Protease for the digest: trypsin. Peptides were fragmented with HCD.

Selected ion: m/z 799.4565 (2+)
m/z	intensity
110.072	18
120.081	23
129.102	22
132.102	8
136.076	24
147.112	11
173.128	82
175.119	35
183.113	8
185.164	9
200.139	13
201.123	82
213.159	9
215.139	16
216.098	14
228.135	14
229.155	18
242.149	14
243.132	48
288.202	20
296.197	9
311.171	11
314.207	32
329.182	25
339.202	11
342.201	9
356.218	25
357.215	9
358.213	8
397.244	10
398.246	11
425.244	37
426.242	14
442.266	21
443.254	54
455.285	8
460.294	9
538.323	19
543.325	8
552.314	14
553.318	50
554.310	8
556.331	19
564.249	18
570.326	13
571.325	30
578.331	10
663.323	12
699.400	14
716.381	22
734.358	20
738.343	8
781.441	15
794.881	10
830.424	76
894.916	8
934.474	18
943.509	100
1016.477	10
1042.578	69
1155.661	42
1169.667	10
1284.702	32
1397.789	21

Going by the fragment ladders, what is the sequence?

With a charge of 2+, the precursor at m/z 799.4565 amounts to 1596.898 Da as a neutral molecule.

Stepping through the y ions from the C-terminus, beginning from water plus a proton (19.018):
y1 175.119: +156.101 = R
y2 288.202: +113.083 = L/I
y4 553.318: +265.116 = a gap that fits H + Q (order open)
y5 716.381: +163.063 = Y
y6 830.424: +114.043 = N
y7 943.509: +113.085 = L/I
y8 1042.578: +99.069 = V
y9 1155.661: +113.083 = L/I
y10 1284.702: +129.041 = E
y11 1397.789: +113.087 = L/I
From the final y ion to the full peptide (MH+): 200.12 = a gap that fits L/I + S, or T + V (order open)

b series, read from the N-terminus, starting from a proton (1.007):
b2 201.123: +200.116 = a gap that fits L/I + S, or T + V (order open)
b3 314.207: +113.084 = L/I
b4 443.254: +129.047 = E
b5 556.331: +113.077 = L/I

Sequence with mass gaps: {200.116}LELVLNY{265.116}LR. L is written for L/I.

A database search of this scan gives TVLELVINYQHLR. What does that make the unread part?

200.116 Da is TV, whose residues add up to 200.116.
265.116 Da is QH, whose residues add up to 265.117.
Calculated mass 1596.899 Da; observed 1596.898 Da.

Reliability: 99%
Fragment matches: y7 943.509, b2 201.123, a2 173.128, y6 830.424, y8 1042.578, b4 443.254, y4 553.318, int LE 243.132, y9 1155.661, b4-H2O 425.244, y1 175.119, y10 1284.702, b3 314.207, int LEL 356.218, immonium Y 136.076, y5 716.381, y11 1397.789, y2 288.202, b5 556.331, b5-H2O 538.323, immonium H 110.072, int LE-CO 215.139, int IN 228.135, y11++ 699.400, int IN-CO 200.139, y9++ 578.331, int VL 213.159, int VL-CO 185.164, b3-H2O 296.197, int VLE 342.201, int VLEL 455.285, b2-H2O 183.113